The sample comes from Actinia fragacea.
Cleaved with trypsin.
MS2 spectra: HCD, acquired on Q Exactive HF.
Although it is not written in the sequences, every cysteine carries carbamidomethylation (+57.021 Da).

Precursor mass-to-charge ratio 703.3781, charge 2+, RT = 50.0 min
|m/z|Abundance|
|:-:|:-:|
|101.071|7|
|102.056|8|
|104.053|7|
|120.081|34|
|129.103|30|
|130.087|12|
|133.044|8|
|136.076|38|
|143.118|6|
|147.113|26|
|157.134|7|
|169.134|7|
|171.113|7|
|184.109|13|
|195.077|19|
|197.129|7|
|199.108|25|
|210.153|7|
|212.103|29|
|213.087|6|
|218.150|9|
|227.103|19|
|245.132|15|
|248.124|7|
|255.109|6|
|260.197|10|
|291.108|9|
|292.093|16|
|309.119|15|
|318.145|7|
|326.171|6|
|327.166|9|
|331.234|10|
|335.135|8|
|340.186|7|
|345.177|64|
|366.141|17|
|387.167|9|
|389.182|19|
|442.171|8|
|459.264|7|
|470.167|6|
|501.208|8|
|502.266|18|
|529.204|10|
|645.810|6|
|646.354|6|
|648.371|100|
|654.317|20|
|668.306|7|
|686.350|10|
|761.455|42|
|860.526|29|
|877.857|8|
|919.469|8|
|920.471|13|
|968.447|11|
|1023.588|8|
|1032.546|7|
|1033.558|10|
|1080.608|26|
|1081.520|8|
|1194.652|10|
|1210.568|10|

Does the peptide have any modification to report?
Nope.

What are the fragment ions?
m/z 147.113: y1 +K
m/z 260.197: y2 +L
m/z 331.234: y3 +A
m/z 648.371: y6 +PGY
m/z 761.455: y7 +L
m/z 860.526: y8 +V
m/z 1023.588: y9 +Y
m/z 1080.608: y10 +G
m/z 1194.652: y11 +N
m/z 646.354: y12^2+ +P
m/z 212.103: b2 +NP
m/z 129.103: y1-H2O
m/z 130.087: y1-NH3
m/z 195.077: b2-NH3
m/z 309.119: b3-NH3
m/z 366.141: b4-NH3
m/z 529.204: b5-NH3
m/z 184.109: a2
m/z 318.145: internal-PGY
m/z 335.135: internal-NGY
m/z 389.182: internal-PGYA
m/z 502.266: internal-PGYAL
m/z 136.076: imm(Y)

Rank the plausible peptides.
NPNGYVLPGYALK, secure

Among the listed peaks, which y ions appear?
y1, y2, y3, y6, y7, y8, y9, y10, y11 and y12.